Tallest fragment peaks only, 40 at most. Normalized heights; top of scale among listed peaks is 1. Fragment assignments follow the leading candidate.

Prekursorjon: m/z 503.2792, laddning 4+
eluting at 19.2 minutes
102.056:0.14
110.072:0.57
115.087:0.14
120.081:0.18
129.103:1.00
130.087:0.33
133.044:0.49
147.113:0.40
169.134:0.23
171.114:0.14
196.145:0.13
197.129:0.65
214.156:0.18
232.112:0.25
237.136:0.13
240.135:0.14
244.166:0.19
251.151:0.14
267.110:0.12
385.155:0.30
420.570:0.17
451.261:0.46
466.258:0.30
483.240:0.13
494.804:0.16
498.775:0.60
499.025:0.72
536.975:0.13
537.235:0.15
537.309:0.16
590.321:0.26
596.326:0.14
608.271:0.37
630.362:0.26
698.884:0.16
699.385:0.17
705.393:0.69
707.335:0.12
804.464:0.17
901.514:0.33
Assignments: Imm-E at 102.06, Imm-H at 110.07, y1-H2O at 129.10, y1-NH3 at 130.09, Imm-C(cam) at 133.04, y1 at 147.11, int PV-CO at 169.13, int PV at 197.13, a2 at 214.16, int LH at 251.15, int HE at 267.11, b3-NH3 at 385.16, y11 3+ at 420.57, y8 2+ at 451.26, y12 3+ at 466.26, b4-H2O at 483.24, prec-H2O 4+ at 498.78, prec-NH3 4+ at 499.03, y14 3+ at 536.98, y14 3+ isotope at 537.31, y15 3+ at 590.32, b5-H2O at 596.33, y12 2+ at 698.88, y12 2+ isotope at 699.39, y6 at 705.39, y7 at 804.46, y8 at 901.51
Potential peptides: {"QLC[+57.0215]VLHEKTPVSDRVTK": "99%"}
Formula: C86H148N26O27S
Explained intensity: 79%
From protein: Albumin (ALB, P02768)
Protein positions: 483-499
Species: Homo sapiens
Observed mass: 2009.088 Da
Order not shown by the fragments: Q1-L2, V4-L5, E7-T9, S12-T16

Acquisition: The sample comes from Homo sapiens. Sample conditions: material: macrophage secretome; strain: primary macrophages; method: LC-MS/MS, Q Exactive. Fragmentation type: HCD.